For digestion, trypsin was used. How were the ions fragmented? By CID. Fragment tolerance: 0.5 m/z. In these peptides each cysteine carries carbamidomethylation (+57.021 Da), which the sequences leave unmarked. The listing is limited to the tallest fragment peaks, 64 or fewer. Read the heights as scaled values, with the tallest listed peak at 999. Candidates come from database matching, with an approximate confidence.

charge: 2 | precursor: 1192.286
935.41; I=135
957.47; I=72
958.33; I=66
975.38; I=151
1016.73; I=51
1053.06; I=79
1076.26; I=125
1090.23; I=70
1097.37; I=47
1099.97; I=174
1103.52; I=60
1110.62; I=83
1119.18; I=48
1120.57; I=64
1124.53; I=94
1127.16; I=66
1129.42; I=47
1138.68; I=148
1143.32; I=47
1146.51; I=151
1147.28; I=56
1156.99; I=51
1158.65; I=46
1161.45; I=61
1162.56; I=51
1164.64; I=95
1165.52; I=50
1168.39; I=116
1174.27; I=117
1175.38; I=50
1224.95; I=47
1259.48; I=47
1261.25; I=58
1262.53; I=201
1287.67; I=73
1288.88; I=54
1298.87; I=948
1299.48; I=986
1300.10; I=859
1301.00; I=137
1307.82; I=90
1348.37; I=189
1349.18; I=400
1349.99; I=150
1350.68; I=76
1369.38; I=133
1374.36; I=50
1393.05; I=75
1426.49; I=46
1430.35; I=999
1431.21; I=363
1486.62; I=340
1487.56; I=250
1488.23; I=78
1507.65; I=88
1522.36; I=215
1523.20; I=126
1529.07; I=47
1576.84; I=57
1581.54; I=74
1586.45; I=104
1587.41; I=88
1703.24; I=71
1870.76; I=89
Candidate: no confident match